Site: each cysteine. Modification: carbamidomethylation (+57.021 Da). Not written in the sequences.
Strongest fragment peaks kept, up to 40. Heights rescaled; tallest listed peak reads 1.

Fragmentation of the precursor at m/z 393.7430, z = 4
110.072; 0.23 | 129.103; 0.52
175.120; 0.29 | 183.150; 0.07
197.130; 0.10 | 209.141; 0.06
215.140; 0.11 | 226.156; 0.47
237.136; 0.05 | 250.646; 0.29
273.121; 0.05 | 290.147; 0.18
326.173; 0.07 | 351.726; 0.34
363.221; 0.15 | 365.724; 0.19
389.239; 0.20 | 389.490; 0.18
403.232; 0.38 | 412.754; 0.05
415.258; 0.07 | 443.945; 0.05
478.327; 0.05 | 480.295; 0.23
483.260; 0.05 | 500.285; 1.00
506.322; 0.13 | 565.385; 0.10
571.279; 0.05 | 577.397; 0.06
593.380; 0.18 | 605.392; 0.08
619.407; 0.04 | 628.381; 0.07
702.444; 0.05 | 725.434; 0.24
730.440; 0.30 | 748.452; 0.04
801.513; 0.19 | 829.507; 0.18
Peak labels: 175.12 y1, 290.15 y2, 403.23 y3, 500.29 y4, 250.65 y4(2+), 628.38 y5, 725.43 y6, 363.22 y6(2+), 412.75 y7(2+), 443.95 y11(3+), 748.45 b6, 273.12 y2-NH3, 483.26 y4-NH3, 480.30 b4-H2O, 593.38 b5-H2O, 730.44 b6-H2O, 365.72 b6-H2O(2+), 829.51 b7-H2O, 415.26 b7-H2O(2+), 215.14 a2, 389.24 prec-H2O(4+), 197.13 internal-VP, 209.14 internal-HV-CO, 226.16 internal-PK, 237.14 internal-HV, 326.17 internal-PLD, 506.32 internal-VRIH, 110.07 immonium H, 389.49 prec-H2O(4+) isotope
Best hit: ELVRIHVPKPLDR [high, 99%]
Mods: none
Monoisotopic mass: 1570.9307 Da
Precursor mass error: +7.7 ppm
Source protein: Protein O-glucosyltransferase 3 (POGLUT3, Q7Z4H8)
Precursor neutral mass: 1570.943 Da
Stretches of unproven order: E1-L2, V3-H6

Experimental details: The sample was prepared from Homo sapiens. Protein cleavage by trypsin. Peptide fragmentation: HCD.